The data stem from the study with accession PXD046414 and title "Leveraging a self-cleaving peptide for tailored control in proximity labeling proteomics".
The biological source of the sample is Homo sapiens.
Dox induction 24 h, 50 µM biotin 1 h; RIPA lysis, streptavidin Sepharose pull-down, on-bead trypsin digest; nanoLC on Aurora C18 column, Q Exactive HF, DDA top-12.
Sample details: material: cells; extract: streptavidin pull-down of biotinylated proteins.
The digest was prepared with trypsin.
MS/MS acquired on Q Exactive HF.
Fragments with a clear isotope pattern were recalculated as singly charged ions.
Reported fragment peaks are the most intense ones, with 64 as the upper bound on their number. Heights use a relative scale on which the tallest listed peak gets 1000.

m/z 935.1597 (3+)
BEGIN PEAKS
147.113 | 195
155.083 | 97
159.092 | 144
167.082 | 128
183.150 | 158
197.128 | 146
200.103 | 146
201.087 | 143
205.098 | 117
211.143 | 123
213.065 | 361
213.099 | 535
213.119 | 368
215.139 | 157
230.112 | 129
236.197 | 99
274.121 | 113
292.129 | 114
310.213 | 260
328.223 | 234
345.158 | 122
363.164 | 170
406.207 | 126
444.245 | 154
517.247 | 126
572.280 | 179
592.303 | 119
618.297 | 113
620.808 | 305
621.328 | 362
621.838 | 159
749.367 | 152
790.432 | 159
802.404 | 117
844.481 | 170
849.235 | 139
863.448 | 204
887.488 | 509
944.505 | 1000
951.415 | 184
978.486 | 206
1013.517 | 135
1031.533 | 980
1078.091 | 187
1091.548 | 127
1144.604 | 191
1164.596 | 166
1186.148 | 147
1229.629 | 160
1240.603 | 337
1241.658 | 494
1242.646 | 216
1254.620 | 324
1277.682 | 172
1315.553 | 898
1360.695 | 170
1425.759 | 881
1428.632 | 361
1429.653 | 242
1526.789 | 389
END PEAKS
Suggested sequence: ASFGATGGPPAHLLTPSPLSGPGGSSLLEK
Reliability: 90%
Lower-ranked matches: nothing close
Molecular formula: C125H199N33O40
Calculated monoisotopic mass: 2802.4552 Da
Mass error: +0.7 ppm
Share of listed intensity explained: 54%
Bond coverage: 12 of 29
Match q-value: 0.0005
Neutral mass: 2802.457 Da
Order taken from the database: A1-G4, A5-G8, P9-L13, P16-S17, G23-E29
Annotated peaks:
| m/z | ion |
|---|---|
| 944.505 | y10 |
| 1031.533 | y11 |
| 1425.759 | y15 |
| 887.488 | y9 |
| 1241.658 | y13 |
| 1526.789 | y16 |
| 621.328 | y13(2+) |
| 310.213 | internal LLT-18 |
| 328.223 | internal LLT |
| 147.113 | y1 |
| 1144.604 | y12 |
| 1078.091 | y22(2+) |
| 1277.682 | b14 |
| 363.164 | b4 |
| 1360.695 | b15-18 |
| 1164.596 | b13 |
| 790.432 | y8 |
| 183.150 | internal PL-28 |
| 215.139 | internal LT |
| 444.245 | y9(2+) |
| 197.128 | internal LT-18 |
| 1013.517 | y11-18 |
| 230.112 | internal GAT |
| 517.247 | b6-18 |
| 211.143 | internal PL |
| 345.158 | b4-18 |
| 205.098 | internal FG |
| 292.129 | internal SFG |
| 274.121 | internal SFG-18 |
| 155.083 | internal GP |